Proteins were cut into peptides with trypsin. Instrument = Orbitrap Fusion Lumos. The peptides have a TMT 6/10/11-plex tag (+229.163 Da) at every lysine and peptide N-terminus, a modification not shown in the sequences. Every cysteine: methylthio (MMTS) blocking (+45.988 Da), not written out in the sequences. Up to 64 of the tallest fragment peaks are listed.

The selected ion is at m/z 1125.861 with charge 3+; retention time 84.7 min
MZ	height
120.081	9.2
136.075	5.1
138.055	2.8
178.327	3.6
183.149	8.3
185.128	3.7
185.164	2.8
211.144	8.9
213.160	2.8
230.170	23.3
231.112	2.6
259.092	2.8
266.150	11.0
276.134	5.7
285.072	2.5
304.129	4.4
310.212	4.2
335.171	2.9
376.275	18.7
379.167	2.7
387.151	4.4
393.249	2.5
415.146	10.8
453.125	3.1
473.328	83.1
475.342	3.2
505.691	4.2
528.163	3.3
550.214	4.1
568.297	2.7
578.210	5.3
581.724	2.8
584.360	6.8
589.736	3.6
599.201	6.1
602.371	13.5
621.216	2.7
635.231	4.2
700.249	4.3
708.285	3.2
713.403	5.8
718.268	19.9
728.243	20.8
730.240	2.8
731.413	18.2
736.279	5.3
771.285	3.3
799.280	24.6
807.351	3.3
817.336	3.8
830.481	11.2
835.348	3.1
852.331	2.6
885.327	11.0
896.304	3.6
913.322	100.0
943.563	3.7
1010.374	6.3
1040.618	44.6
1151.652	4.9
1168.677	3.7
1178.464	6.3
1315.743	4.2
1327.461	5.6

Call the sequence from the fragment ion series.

Precursor m/z 1125.861, charge 3+, neutral mass 3374.561 Da.

In the y series, reading runs from the C-terminus and begins at water plus a proton (19.018):
y1 376.275: +357.257 = K(+229.16)
y2 473.328: +97.053 = P
y3 602.371: +129.043 = E
y4 731.413: +129.042 = E
y5 830.481: +99.068 = V
y6 943.563: +113.082 = L/I
y7 1040.618: +97.055 = P
y8 1168.677: +128.059 = Q
y9 1315.743: +147.066 = F
Last y ion to MH+: 2059.83 = unidentified residues

For the b series, read from the N-terminus and start from a proton (1.007):
b1 379.167: +378.160 = C(+45.99) with the terminal +229.16
b2 528.163: +148.996 = C(+45.99)
b3 599.201: +71.038 = A
b4 728.243: +129.042 = E
b5 799.280: +71.037 = A
b6 913.322: +114.042 = N
b7 1010.374: +97.052 = P
b9 1178.464: +168.090 = perhaps A + P (order unknown)
b10 1327.461: +148.997 = C(+45.99)

Between the cleavages of b 1327.461 and y 1315.743, by the precursor mass: 733.37 = unidentified residues

These singly charged ions give only part of the sequence: CCAEANP<gap 168.090>C<gap 733.37>FQPLVEEPK. Leu and Ile weigh the same, so both are written L.

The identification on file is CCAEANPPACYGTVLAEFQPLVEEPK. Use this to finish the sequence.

168.090: PA, 168.090 by calculation
733.37: YGTVLAE, 733.365 by calculation
Peptide mass: 3374.559 Da (calculated).

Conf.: near certain, 99%
Ions assigned:
  913.32 b6
  473.33 y2
  1040.62 y7
  799.28 b5
  230.17 tag ion
  728.24 b4
  376.28 y1
  731.41 y4
  602.37 y3
  830.48 y5
  266.15 int PPA
  885.33 a6
  415.15 int PPAC
  120.08 Imm-F
  211.14 int PL
  183.15 int PL-CO
  584.36 y3-H2O
  1178.46 b9
  1010.37 b7
  599.20 b3
  713.40 y4-H2O
  276.13 int FQ
  1327.46 b10
  578.21 int PPACY
  136.08 Imm-Y
  1151.65 y8-NH3
  700.25 a4
  1315.74 y9
  310.21 int PLV
  635.23 int PPACYG
  185.13 int LA
  943.56 y6
  1168.68 y8
  896.30 b6-NH3
  528.16 b2
  771.29 a5
  185.16 int VL-CO
  259.09 int EE
  213.16 int VL
  568.30 int PLVEE
  379.17 b1